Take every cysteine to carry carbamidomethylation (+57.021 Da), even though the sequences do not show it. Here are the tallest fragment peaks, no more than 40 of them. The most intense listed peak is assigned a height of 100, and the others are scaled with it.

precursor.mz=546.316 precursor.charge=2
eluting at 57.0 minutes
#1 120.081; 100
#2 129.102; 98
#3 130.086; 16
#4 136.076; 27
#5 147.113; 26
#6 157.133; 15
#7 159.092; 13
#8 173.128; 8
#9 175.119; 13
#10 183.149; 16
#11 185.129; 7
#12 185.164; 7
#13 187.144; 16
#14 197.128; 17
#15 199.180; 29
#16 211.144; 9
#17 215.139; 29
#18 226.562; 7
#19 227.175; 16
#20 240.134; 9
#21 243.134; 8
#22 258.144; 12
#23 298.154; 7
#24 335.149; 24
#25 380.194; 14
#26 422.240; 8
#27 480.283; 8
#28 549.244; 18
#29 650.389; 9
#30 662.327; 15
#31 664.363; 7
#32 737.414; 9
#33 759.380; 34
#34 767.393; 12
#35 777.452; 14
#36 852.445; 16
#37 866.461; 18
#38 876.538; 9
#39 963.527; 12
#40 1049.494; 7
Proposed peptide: KWIEIFQK
Confidence: near certain
Modifications: none; Calculated monoisotopic mass: 1090.6175 Da; Explained intensity: 43%; Bond coverage: 5 of 7; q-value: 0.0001; Taxon: Fervidobacterium pennivorans; Order not fixed by the main ion series: E4-I5, F6-Q7
Annotated peaks:
m/z 120.081: imm F
m/z 129.102: y1-H2O
m/z 147.113: y1
m/z 130.086: y1-NH3
m/z 777.452: y6
m/z 159.092: imm W
m/z 963.527: y7
m/z 258.144: y2-NH3
m/z 422.240: y3
m/z 664.363: y5
m/z 298.154: b2-NH3

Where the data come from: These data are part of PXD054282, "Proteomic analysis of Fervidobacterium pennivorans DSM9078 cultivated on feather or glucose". The biological material was derived from Fervidobacterium pennivorans DSM 9078. The sample: strain: DSM 9078; genome: CP003260. The digesting enzyme was trypsin. Source instrument: Orbitrap Exploris 480.